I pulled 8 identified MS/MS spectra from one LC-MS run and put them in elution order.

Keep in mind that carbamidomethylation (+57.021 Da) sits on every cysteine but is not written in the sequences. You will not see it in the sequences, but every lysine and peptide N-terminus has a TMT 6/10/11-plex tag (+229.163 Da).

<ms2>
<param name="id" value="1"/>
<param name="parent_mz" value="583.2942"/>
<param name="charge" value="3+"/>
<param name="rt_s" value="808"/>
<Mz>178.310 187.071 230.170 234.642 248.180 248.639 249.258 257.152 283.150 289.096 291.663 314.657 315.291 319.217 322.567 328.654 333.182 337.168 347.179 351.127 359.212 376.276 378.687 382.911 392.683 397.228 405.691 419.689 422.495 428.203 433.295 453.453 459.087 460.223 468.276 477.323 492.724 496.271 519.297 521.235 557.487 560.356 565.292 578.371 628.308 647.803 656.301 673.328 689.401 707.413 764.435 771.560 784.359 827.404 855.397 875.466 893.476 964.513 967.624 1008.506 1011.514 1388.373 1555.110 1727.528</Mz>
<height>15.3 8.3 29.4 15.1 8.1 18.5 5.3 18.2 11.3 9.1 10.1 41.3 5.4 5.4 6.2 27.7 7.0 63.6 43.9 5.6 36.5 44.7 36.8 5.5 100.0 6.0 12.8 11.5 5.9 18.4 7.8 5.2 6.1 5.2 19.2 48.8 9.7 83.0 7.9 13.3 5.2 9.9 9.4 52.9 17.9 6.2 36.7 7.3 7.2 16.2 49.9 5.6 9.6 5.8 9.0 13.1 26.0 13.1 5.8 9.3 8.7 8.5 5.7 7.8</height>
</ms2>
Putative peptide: EHCQAEGETTK
Probability correct: 0.99
Modifications: only the fixed ones
Intensity explained: 63%
Bond coverage: 10 of 10
Species: Mus musculus
Ions assigned: 187.071 (internal EG) | 230.170 (intact tag) | 248.639 (b2^2) | 289.096 (internal CQ) | 328.654 (b3^2) | 359.212 (b1) | 376.276 (y1) | 392.683 (b4^2) | 419.689 (b5-17^2) | 428.203 (b5^2) | 468.276 (a2) | 477.323 (y2) | 492.724 (b6^2) | 496.271 (b2) | 521.235 (b7^2) | 560.356 (y3-18) | 578.371 (y3) | 628.308 (a3) | 656.301 (b3) | 689.401 (y4-18) | 707.413 (y4) | 764.435 (y5) | 784.359 (b4) | 827.404 (a5) | 855.397 (b5) | 875.466 (y6-18) | 893.476 (y6) | 964.513 (y7)

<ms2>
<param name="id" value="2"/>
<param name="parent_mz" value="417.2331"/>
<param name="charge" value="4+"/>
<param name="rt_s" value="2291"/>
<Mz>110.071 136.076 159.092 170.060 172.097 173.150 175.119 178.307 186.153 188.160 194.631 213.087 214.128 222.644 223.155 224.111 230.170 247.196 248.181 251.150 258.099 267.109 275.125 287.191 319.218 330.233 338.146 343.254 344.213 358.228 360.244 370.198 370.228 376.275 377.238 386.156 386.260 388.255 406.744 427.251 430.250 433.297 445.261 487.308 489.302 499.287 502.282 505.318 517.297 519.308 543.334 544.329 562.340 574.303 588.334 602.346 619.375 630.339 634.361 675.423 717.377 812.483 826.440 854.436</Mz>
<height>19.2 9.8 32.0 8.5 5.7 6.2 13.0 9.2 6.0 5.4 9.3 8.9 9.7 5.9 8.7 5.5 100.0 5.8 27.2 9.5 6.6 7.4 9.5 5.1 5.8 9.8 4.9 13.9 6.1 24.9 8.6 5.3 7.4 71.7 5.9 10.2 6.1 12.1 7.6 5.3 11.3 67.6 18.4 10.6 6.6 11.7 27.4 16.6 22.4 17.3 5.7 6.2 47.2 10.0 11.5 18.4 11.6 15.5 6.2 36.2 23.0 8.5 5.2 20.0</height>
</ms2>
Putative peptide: WTAEHHLGEK
Probability correct: 0.99
Modifications: only the fixed ones
Intensity explained: 49%
Bond coverage: 8 of 9
Species: Mus musculus
Ions assigned: 110.071 (imm(H)) | 159.092 (imm(W)) | 230.170 (intact tag) | 338.146 (internal AEH) | 376.275 (y1) | 388.255 (a1) | 406.744 (y5^2) | 487.308 (y2-18) | 489.302 (a2) | 499.287 (b2-18) | 505.318 (y2) | 517.297 (b2) | 544.329 (y3-18) | 562.340 (y3) | 588.334 (b3) | 675.423 (y4) | 717.377 (b4) | 812.483 (y5) | 826.440 (a5) | 854.436 (b5)

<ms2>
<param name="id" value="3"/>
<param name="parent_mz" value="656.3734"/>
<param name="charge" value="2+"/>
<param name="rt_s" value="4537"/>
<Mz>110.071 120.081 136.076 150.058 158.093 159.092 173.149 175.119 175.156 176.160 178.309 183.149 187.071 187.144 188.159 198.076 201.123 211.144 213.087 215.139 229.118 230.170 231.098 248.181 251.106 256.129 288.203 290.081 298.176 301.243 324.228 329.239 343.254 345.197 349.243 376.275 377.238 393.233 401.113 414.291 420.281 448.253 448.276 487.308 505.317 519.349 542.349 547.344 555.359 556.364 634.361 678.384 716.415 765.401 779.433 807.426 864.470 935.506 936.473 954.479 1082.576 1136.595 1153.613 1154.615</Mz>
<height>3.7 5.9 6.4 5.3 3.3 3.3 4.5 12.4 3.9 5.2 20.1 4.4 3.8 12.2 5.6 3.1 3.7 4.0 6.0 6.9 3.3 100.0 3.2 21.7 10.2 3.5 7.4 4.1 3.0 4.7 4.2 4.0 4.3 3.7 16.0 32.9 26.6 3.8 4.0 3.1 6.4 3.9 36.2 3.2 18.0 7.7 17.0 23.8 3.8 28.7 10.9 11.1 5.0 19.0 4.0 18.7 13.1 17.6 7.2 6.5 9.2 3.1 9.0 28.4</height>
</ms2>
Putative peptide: FAVMEEK
Probability correct: 0.99
Modifications: only the fixed ones
Intensity explained: 54%
Bond coverage: 6 of 6
Ions assigned: 120.081 (imm(F)) | 230.170 (intact tag) | 349.243 (a1) | 376.275 (y1) | 377.238 (b1) | 420.281 (a2) | 448.276 (b2) | 487.308 (y2-18) | 505.317 (y2) | 519.349 (a3) | 547.344 (b3) | 634.361 (y3) | 678.384 (b4) | 765.401 (y4) | 779.433 (a5) | 807.426 (b5) | 864.470 (y5) | 935.506 (y6) | 936.473 (b6)

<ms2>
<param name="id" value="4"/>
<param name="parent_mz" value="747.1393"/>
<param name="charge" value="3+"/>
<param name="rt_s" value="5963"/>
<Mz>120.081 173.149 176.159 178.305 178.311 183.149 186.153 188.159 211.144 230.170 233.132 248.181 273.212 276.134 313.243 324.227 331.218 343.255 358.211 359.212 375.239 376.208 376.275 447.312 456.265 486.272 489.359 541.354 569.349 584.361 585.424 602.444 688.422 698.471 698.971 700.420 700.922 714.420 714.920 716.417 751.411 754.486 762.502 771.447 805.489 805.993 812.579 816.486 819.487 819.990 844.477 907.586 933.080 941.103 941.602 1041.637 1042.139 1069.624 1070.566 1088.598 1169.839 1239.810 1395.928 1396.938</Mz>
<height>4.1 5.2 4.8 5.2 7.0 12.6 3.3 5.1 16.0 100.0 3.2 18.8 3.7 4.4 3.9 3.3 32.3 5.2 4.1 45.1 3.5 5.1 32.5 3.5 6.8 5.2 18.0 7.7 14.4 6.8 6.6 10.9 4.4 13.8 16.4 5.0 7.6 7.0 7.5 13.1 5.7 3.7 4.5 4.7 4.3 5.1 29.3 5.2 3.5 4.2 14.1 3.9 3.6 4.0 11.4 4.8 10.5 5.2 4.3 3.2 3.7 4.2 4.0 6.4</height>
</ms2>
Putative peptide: EPIFQPEKPIILK
Probability correct: 0.99
Modifications: only the fixed ones
Intensity explained: 75%
Bond coverage: 10 of 12
Species: Mus musculus
Ions assigned: 120.081 (imm(F)) | 183.149 (internal PI-28) | 211.144 (internal PI) | 230.170 (intact tag) | 276.134 (internal FQ) | 324.227 (internal PII) | 331.218 (a1) | 358.211 (internal PIF) | 359.212 (b1) | 376.275 (y1) | 456.265 (b2) | 486.272 (internal PIFQ) | 489.359 (y2) | 541.354 (a3) | 569.349 (b3) | 584.361 (internal PEK) | 585.424 (y6^2) | 602.444 (y3) | 688.422 (a4) | 698.471 (y8^2) | 698.971 (y8^2 13C) | 714.420 (b8^2) | 714.920 (b8^2 13C) | 716.417 (b4) | 762.502 (y9^2) | 812.579 (y5) | 816.486 (a5) | 819.487 (b10^2) | 819.990 (b10^2 13C) | 844.477 (b5) | 907.586 (internal PEKPII) | 941.103 (y12^2) | 1070.566 (b7) | 1169.839 (y6) | 1395.928 (y8) | 1396.938 (y8 13C)

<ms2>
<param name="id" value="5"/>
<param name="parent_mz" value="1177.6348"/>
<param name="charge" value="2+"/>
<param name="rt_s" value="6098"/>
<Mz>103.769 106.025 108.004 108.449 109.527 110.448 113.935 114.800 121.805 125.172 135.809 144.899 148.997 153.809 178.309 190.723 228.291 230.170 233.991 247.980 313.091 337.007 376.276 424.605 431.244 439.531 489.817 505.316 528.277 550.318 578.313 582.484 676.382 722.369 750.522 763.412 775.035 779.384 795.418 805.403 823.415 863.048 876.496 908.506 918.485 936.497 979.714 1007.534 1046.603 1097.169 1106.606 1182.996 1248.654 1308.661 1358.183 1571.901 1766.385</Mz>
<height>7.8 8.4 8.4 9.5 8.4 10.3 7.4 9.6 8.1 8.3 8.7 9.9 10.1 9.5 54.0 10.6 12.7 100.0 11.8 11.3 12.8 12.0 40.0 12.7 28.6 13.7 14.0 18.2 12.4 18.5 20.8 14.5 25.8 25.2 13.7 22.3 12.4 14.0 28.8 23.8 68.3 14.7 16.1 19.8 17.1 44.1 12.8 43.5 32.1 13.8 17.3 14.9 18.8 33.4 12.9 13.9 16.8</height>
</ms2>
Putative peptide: GGSFSGTLAVSDGLLSGNEK
Probability correct: 0.99
Modifications: only the fixed ones
Intensity explained: 59%
Bond coverage: 13 of 19
Species: Mus musculus
Ions assigned: 230.170 (intact tag) | 376.276 (y1) | 431.244 (b3) | 505.316 (y2) | 550.318 (a4) | 578.313 (b4) | 676.382 (y4) | 722.369 (b6) | 763.412 (y5) | 795.418 (a7) | 805.403 (b7-18) | 823.415 (b7) | 876.496 (y6) | 908.506 (a8) | 918.485 (b8-18) | 936.497 (b8) | 1007.534 (b9) | 1046.603 (y8) | 1106.606 (b10) | 1248.654 (y10) | 1308.661 (b12)

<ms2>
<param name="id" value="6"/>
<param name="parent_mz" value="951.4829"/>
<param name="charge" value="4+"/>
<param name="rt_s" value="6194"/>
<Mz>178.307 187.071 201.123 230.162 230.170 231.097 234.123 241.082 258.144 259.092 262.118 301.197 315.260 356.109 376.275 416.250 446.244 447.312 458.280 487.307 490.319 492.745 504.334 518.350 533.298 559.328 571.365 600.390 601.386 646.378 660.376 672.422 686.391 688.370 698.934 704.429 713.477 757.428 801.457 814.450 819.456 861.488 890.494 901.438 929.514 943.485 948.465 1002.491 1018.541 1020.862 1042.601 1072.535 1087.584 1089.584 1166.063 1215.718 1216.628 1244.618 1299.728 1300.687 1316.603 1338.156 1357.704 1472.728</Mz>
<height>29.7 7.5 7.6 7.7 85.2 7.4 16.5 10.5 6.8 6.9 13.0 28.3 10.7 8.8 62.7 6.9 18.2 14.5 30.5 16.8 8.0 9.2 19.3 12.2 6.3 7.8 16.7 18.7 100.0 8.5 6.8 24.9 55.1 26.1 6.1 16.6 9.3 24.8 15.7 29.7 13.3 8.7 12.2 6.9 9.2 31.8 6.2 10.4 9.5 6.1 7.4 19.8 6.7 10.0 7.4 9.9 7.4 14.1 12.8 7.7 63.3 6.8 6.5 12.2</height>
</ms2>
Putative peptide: IDLDAGEEEDIPEDSKDTIEIDTEAPQK
Probability correct: 0.90
Modifications: only the fixed ones
Intensity explained: 58%
Bond coverage: 12 of 27
Species: Mus musculus
Ions assigned: 187.071 (internal DA) | 230.170 (intact tag) | 231.097 (internal TE) | 241.082 (internal EE-18) | 259.092 (internal EE) | 301.197 (y3^2) | 315.260 (a1) | 376.275 (y1) | 458.280 (b2) | 487.307 (y2-17) | 504.334 (y2) | 571.365 (b3) | 601.386 (y3) | 672.422 (y4) | 686.391 (b4) | 757.428 (b5) | 814.450 (b6) | 943.485 (b7) | 1072.535 (b8) | 1316.603 (b10)

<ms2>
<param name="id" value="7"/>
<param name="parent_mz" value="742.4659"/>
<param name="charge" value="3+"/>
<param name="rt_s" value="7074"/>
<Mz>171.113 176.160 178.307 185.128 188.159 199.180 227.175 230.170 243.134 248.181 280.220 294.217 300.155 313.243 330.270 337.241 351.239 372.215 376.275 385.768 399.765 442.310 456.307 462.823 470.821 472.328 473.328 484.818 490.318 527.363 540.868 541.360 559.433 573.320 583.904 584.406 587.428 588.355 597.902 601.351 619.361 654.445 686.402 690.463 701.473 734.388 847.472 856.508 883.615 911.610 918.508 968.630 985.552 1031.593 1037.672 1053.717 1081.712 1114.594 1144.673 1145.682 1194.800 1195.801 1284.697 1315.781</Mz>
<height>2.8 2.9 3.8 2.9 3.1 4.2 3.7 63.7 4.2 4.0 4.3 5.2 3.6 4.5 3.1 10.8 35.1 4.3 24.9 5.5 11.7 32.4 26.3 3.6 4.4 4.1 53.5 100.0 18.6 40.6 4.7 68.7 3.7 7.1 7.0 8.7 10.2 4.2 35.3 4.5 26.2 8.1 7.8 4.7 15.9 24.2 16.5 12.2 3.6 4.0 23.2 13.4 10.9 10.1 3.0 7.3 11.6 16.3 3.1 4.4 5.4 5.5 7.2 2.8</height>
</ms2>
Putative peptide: KNPLGLLIALDENK
Probability correct: 0.99
Modifications: only the fixed ones
Intensity explained: 68%
Bond coverage: 13 of 13
Species: Mus musculus
Ions assigned: 171.113 (internal LG) | 185.128 (internal IA) | 199.180 (internal LL-28) | 227.175 (internal LL) | 230.170 (intact tag) | 294.217 (b1^2) | 300.155 (internal ALD) | 351.239 (b2^2) | 376.275 (y1) | 399.765 (b3^2) | 456.307 (b4^2) | 484.818 (b5^2) | 490.318 (y2) | 541.360 (b6^2) | 559.433 (a1) | 587.428 (b1) | 597.902 (b7^2) | 601.351 (y3-18) | 619.361 (y3) | 654.445 (b8^2) | 701.473 (b2) | 734.388 (y4) | 847.472 (y5) | 883.615 (a4) | 911.610 (b4) | 918.508 (y6) | 968.630 (b5) | 1031.593 (y7) | 1053.717 (a6) | 1081.712 (b6) | 1144.673 (y8) | 1194.800 (b7) | 1195.801 (b7 13C)

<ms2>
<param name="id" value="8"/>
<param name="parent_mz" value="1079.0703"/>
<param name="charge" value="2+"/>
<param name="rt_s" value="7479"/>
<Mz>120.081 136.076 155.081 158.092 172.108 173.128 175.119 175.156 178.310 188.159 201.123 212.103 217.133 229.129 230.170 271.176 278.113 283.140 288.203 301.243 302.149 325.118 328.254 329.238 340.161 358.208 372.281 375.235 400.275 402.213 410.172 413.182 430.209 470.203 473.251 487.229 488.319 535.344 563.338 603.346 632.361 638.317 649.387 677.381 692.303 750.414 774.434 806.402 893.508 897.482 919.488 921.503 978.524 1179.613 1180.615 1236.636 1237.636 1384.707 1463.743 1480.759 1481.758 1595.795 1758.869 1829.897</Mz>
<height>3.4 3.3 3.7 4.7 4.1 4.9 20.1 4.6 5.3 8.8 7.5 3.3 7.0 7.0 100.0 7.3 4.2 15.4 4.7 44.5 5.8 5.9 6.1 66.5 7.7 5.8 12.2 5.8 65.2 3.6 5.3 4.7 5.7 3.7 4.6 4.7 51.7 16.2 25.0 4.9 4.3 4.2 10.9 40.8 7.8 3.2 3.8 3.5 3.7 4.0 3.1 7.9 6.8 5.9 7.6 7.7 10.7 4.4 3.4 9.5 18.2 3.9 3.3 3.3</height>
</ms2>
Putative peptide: VAYNPFGPGQFFDLSIR
Probability correct: 0.99
Modifications: only the fixed ones
Intensity explained: 84%
Bond coverage: 14 of 16
Ions assigned: 120.081 (imm(F)) | 136.076 (imm(Y)) | 155.081 (internal GP) | 158.092 (y1-17) | 173.128 (internal LS-28) | 175.119 (y1) | 201.123 (internal LS) | 212.103 (internal NP) | 230.170 (intact tag) | 271.176 (y2-17) | 278.113 (internal YN) | 283.140 (internal PGQ) | 288.203 (y2) | 301.243 (a1) | 302.149 (internal PFG) | 329.238 (b1) | 340.161 (internal GPGQ) | 358.208 (y3-17) | 372.281 (a2) | 375.235 (y3) | 400.275 (b2) | 410.172 (internal FFD) | 430.209 (internal PGQF) | 488.319 (y4) | 535.344 (a3) | 563.338 (b3) | 603.346 (y5) | 649.387 (a4) | 677.381 (b4) | 692.303 (internal PGQFFD) | 750.414 (y6) | 774.434 (b5) | 893.508 (a6) | 897.482 (y7) | 921.503 (b6) | 978.524 (b7) | 1179.613 (y10) | 1180.615 (y10 13C) | 1236.636 (y11) | 1237.636 (y11 13C) | 1463.743 (y13-17) | 1480.759 (y13)

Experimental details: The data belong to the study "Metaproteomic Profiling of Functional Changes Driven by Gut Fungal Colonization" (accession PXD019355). The biological material was derived from Mus musculus. The sample: material: jejunal tissue. Peptides were generated by digestion with trypsin. MS2 spectra: HCD, acquired on Orbitrap Fusion Lumos.